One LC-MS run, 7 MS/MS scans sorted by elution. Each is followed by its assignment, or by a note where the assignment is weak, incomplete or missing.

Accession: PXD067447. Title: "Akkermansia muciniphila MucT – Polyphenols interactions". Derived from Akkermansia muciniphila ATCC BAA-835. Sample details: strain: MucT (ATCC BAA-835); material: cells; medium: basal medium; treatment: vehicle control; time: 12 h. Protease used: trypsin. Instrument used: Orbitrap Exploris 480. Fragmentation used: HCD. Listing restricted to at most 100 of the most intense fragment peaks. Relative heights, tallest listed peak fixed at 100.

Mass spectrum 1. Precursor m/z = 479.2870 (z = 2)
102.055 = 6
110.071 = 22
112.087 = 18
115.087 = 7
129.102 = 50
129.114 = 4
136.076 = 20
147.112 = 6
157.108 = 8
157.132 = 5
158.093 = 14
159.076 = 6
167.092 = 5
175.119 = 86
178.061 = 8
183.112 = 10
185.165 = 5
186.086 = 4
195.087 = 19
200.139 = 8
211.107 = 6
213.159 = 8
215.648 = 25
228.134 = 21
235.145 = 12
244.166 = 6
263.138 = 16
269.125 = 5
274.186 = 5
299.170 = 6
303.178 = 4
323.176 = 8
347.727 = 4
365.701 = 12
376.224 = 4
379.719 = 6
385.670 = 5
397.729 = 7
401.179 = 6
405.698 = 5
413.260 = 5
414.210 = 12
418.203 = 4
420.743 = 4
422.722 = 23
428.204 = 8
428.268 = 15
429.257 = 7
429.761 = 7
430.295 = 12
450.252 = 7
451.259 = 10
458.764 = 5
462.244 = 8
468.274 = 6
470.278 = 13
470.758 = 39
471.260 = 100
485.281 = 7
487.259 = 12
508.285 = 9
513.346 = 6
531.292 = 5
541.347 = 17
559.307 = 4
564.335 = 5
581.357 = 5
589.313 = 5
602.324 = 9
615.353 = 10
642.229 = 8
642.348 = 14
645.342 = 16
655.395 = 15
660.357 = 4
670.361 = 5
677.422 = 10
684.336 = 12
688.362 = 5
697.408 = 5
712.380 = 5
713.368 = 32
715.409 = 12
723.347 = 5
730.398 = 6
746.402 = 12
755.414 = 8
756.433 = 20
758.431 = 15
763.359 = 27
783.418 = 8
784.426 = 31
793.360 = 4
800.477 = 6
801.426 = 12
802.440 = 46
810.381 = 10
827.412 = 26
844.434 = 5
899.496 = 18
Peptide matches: none found

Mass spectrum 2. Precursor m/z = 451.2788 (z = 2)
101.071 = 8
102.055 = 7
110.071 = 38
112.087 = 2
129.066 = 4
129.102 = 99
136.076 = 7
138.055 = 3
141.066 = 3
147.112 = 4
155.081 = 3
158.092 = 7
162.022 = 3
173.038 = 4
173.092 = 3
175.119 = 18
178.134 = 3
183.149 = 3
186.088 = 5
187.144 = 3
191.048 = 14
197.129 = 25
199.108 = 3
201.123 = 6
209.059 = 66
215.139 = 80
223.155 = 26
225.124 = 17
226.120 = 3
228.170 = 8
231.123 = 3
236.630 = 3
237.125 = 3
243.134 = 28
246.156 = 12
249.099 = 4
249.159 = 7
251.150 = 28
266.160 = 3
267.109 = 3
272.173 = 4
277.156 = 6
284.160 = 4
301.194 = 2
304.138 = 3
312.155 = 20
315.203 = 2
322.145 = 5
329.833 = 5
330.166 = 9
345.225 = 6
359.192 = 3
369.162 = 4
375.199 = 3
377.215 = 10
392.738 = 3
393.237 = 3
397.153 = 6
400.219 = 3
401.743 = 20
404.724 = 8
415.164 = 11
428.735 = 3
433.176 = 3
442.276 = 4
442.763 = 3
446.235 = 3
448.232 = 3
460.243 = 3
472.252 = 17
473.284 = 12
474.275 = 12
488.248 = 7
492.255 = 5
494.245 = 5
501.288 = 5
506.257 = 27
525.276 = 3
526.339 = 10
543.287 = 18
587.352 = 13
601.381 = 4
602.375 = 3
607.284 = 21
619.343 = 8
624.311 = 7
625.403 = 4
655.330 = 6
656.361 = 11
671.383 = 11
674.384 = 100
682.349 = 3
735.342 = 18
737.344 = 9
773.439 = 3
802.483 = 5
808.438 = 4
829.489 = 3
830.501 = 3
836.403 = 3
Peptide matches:
  KVLQGQTK | 30%
  something else | 70%
Marked peaks: 101.07 [immonium Q], 129.10 [y1-H2O], 147.11 [y1], 228.17 [b2], 359.19 [y3-NH3], 442.28 [prec-H2O²⁺], 442.76 [prec-NH3²⁺], 526.34 [b5], 543.29 [y5-H2O], 656.36 [y6-H2O], 674.38 [y6], 773.44 [y7]
Probable second peptide in the scan: HLPGVKHCDVNIEHKAPEAR [z=5] - 175.12 [y1], 246.16 [y2], 251.15 [b2], 375.20 [y3], 472.25 [y4], 671.38 [y6], 808.44 [y7]

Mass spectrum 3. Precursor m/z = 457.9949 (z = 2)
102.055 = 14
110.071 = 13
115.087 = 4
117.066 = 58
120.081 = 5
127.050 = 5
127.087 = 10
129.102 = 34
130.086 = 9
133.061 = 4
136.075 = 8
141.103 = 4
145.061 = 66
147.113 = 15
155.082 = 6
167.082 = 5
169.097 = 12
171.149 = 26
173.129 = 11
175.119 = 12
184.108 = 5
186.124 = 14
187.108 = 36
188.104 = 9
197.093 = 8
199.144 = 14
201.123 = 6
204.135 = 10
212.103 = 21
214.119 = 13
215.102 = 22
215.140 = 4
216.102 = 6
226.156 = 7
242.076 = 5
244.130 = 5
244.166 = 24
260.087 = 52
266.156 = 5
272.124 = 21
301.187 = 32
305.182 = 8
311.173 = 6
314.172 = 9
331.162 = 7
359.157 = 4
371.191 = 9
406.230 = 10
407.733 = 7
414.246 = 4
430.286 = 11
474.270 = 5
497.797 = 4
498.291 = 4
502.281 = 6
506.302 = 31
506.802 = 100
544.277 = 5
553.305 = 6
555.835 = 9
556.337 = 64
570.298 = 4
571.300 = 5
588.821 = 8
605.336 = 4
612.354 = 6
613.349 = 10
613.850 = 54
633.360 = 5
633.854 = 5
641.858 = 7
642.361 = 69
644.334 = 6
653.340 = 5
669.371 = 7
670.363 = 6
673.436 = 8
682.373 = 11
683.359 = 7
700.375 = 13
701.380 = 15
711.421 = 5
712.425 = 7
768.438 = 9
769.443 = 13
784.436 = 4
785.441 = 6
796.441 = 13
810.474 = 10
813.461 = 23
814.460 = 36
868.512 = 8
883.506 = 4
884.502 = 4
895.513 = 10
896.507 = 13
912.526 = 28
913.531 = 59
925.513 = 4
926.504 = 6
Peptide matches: no peptide assigned
Part of the spectrum fits: SGDVVVIRNEGPK [z=3] - 145.06 [b2], 147.11 [y1], 244.17 [y2], 260.09 [b3], 301.19 [y3], 359.16 [b4], 700.38 [y6], 813.46 [y7], 912.53 [y8]

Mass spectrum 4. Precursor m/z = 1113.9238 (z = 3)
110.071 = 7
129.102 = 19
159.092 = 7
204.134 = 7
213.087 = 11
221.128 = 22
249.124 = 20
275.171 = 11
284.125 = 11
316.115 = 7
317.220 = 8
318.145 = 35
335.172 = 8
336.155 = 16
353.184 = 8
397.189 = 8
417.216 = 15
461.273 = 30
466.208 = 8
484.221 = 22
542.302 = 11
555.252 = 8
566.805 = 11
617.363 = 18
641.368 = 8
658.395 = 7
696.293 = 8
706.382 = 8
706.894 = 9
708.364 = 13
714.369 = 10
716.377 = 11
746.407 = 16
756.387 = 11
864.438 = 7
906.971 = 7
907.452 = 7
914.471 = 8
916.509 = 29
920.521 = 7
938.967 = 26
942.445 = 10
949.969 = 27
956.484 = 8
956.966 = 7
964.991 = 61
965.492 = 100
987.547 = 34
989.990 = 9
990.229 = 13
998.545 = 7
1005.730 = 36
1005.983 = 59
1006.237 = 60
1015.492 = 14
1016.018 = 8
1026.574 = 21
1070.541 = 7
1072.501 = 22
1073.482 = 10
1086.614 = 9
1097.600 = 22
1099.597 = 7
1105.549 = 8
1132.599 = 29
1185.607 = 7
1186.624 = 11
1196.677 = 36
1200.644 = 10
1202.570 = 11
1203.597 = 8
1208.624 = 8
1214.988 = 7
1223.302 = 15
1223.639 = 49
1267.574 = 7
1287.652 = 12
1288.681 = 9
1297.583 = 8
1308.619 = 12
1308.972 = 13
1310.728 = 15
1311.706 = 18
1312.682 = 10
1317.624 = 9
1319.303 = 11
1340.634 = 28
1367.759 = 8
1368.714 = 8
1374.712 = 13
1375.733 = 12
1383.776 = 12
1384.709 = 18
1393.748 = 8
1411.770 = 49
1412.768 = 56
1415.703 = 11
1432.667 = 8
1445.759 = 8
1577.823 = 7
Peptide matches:
  AVWTAVREIAVNTPPSAMASSNVAGLEGVSVQK | 90%
Elemental formula: C145H239N41O47S; Calculated mass: 3338.7293 Da; Error: +6.1 ppm; Protein's organism: Akkermansia muciniphila
Marked peaks: 129.10 [y1-H2O], 159.09 [immonium W], 275.17 [y2], 353.18 [PPSA internal], 461.27 [y4], 484.22 [PPSAM internal], 617.36 [y6], 706.38 [b13²⁺], 714.37 [y15-H2O²⁺], 746.41 [y7], 907.45 [y19-H2O²⁺], 916.51 [y9], 956.48 [y20-NH3²⁺], 964.99 [y20²⁺], 965.49 [y20²⁺ 13C], 987.55 [y10], 1026.57 [b9], 1070.54 [b21²⁺], 1086.61 [y11], 1097.60 [b10], 1196.68 [b11], 1200.64 [y12], 1288.68 [b26-H2O²⁺], 1310.73 [b12], 1374.71 [y14], 1383.78 [a13], 1393.75 [b13-H2O], 1411.77 [b13], 1412.77 [b13 13C], 1445.76 [y15]

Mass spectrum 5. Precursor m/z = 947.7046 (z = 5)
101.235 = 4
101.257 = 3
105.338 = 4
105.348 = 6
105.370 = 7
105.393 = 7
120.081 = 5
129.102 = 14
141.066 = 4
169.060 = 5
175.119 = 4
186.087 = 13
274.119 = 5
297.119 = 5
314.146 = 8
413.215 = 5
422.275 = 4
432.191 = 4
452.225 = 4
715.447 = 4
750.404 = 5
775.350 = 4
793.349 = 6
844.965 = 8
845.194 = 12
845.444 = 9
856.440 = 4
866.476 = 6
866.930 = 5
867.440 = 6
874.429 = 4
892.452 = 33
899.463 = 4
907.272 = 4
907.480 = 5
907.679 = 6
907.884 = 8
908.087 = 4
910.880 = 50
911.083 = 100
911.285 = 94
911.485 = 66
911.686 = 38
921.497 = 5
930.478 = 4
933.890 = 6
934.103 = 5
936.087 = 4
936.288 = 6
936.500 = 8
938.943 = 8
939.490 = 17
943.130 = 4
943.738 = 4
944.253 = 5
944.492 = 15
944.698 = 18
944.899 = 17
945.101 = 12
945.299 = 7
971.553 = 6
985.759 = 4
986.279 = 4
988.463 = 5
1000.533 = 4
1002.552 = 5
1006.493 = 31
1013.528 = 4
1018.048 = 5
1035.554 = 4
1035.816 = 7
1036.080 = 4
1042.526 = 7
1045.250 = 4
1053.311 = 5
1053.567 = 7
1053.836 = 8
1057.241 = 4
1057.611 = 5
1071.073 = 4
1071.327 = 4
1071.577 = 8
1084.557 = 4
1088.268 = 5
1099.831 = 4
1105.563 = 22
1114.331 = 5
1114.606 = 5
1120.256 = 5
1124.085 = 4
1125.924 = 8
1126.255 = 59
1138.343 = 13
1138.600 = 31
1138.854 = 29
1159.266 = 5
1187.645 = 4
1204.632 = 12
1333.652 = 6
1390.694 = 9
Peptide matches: no peptide assigned

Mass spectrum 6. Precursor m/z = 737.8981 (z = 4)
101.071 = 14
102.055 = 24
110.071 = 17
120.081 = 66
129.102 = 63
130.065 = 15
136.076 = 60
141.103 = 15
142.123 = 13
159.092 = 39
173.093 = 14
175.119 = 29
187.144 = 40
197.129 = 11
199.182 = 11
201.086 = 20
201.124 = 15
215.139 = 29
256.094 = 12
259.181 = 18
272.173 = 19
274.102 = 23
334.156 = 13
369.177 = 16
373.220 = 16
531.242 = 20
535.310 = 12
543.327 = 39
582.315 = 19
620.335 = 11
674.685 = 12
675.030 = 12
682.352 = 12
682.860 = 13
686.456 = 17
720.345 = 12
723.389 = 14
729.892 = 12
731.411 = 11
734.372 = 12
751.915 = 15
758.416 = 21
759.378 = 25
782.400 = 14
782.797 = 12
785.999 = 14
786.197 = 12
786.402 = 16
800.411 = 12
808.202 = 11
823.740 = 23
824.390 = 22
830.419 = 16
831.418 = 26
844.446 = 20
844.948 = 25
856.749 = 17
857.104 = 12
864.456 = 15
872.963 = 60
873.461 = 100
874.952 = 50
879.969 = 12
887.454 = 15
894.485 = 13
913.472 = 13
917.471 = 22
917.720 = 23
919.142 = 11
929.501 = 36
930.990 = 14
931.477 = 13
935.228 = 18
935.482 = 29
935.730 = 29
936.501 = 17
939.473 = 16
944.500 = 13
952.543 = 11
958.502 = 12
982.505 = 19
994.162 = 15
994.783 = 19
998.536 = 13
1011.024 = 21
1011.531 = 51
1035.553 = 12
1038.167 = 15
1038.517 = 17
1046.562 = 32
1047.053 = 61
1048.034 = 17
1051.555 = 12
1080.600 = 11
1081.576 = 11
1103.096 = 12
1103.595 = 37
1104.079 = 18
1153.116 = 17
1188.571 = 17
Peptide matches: unknown

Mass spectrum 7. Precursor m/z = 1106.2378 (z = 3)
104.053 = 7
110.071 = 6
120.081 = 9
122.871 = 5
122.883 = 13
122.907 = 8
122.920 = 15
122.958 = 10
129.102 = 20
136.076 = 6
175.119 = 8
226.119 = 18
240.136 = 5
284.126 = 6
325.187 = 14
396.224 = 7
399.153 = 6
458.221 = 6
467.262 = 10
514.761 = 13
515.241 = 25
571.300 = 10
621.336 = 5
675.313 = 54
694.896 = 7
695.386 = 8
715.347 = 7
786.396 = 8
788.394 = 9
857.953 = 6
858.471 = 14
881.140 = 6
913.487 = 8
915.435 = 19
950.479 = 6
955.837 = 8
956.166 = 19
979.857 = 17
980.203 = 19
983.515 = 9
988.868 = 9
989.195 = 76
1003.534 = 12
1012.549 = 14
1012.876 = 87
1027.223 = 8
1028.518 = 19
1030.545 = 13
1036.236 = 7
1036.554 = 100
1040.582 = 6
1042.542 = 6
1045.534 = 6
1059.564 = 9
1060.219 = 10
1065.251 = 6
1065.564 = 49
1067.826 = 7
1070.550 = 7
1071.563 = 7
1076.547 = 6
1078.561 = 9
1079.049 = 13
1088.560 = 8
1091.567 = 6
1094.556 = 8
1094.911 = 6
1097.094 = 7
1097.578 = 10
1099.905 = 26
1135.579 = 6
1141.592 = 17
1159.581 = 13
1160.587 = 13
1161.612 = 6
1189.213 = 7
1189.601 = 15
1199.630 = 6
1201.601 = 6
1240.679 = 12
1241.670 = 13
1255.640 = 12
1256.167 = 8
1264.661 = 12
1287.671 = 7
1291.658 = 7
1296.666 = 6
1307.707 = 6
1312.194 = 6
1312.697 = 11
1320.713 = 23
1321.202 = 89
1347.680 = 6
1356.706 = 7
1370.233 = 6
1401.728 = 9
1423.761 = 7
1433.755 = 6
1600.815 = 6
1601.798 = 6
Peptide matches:
  LKDSAGQTLNLYPARGGRNYIDIPGDGIWR | 50%
  something else | 50%
Marked peaks: 136.08 [immonium Y], 175.12 [y1], 514.76 [y9²⁺], 571.30 [y10²⁺], 913.49 [y8], 1028.52 [b10], 1088.56 [b20²⁺], 1141.59 [y10], 1287.67 [b12-NH3], 1307.71 [b24²⁺], 1401.73 [b13]